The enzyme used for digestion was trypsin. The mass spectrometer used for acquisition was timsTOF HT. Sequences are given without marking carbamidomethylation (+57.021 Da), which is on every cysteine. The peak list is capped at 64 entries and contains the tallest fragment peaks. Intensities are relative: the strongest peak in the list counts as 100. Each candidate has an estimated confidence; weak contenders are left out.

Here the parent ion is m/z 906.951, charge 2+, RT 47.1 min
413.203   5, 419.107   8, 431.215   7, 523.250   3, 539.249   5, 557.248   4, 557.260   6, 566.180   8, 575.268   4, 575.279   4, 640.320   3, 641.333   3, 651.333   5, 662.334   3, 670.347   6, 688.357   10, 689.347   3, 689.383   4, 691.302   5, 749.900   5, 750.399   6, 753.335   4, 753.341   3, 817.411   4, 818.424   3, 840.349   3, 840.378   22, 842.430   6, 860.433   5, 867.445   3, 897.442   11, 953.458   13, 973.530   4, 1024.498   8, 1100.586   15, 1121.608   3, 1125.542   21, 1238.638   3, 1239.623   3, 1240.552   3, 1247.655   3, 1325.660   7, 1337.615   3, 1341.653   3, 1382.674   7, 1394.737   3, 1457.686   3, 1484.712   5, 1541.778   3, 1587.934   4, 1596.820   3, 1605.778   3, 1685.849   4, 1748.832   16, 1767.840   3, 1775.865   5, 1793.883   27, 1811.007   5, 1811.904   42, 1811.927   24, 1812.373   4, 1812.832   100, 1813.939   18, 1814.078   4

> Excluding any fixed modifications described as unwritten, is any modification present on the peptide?
No, nothing to report.

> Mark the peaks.
523.25 y4; 753.34 y6 +TE; 840.38 y7 +S; 953.46 y8 +L; 1024.50 y9 +A; 1125.54 y10 +T; 1238.64 y11 +I; 1325.66 y12 +S; 1382.67 y13 +G; 1596.82 y15 +LT; 431.22 b4; 575.27 b6 +GS; 688.36 b7 +I; 860.43 b9 +TA; 973.53 b10 +L; 413.20 b4-18; 557.26 b6-18; 670.35 b7-18; 842.43 b9-18

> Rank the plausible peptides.
TDLTGSITALSTEDFNK (0.99)